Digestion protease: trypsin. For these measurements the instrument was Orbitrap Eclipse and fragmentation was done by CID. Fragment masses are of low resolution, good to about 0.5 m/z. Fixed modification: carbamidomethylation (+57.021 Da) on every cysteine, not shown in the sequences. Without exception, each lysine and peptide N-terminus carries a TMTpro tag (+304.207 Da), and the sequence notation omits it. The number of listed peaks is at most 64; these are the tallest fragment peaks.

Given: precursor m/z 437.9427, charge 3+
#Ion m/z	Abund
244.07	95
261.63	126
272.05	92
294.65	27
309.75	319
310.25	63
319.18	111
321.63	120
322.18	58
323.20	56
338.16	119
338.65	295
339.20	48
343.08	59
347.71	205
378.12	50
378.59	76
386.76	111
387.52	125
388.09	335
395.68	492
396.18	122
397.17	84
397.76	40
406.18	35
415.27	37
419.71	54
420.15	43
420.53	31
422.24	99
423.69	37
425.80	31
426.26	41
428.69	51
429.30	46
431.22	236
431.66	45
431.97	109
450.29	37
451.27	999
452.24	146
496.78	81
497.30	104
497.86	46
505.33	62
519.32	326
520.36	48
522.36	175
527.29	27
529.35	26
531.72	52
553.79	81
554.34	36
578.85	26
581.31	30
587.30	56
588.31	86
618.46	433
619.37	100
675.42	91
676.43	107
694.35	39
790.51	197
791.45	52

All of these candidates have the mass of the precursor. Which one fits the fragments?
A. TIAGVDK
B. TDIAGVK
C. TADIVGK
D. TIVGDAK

Option D.

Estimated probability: 99%
Fragment annotation: 309.75 is b3++, 319.18 is y3++, 338.16 is b4++, 347.71 is y4++, 386.76 is b5-H2O++, 395.68 is b5++, 406.18 is b1, 422.24 is b6-H2O++, 431.22 is b6++, 451.27 is y1, 452.24 is y1 M+1, 505.33 is y2-NH3, 519.32 is b2, 520.36 is b2 M+1, 522.36 is y2, 618.46 is b3, 675.42 is b4, 676.43 is y4-H2O, 694.35 is y4, 790.51 is b5, 791.45 is b5 M+1